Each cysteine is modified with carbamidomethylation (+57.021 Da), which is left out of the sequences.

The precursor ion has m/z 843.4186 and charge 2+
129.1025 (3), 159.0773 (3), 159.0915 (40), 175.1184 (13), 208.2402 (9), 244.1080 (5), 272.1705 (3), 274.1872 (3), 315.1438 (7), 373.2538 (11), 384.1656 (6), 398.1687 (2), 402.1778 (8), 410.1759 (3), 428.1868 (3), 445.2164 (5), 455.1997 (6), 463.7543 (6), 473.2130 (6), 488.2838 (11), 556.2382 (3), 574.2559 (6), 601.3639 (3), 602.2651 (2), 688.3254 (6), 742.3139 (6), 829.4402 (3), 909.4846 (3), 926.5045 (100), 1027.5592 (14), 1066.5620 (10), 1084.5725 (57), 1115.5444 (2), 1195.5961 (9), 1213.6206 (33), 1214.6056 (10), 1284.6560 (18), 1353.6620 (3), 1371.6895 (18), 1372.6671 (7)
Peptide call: AGWSAEGTPNNIDVVR
Confidence: 0.99
Modified residues: none | Bonds covered: 12 of 15 | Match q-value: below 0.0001 | Measured neutral mass: 1684.823 Da | Residues whose order the peaks leave open: A1-W3
Matched peaks: {"159.0773": "internal SA", "159.0915": "imm. W", "175.1184": "y1", "244.1080": "internal GW", "274.1872": "y2", "315.1438": "b3", "373.2538": "y3", "384.1656": "b4-18", "402.1778": "b4", "445.2164": "a5", "455.1997": "b5-18", "463.7543": "y8(2+)", "473.2130": "b5", "488.2838": "y4", "601.3639": "y5", "602.2651": "b6", "742.3139": "b8-18", "829.4402": "y7", "909.4846": "y8-17", "926.5045": "y8", "1027.5592": "y9", "1066.5620": "y10-18", "1084.5725": "y10", "1195.5961": "y11-18", "1213.6206": "y11", "1284.6560": "y12", "1353.6620": "y13-18", "1371.6895": "y13"}

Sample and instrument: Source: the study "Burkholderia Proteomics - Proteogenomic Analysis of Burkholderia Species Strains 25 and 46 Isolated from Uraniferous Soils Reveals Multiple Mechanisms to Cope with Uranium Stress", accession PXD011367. The biological material was derived from Burkholderia sp. H5.7(2011). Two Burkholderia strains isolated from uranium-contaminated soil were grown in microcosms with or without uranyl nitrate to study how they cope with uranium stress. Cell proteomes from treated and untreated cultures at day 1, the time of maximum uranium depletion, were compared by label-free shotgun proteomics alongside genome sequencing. Sample details: strain: SRS-46; genome: SAMN08567954; material: cells; treatment: uranyl nitrate; dose: 1000 µM uranium; time: 1 day; medium: 4 M medium with 0.04% yeast extract. The digest was prepared with trypsin. MS instrument: Q Exactive.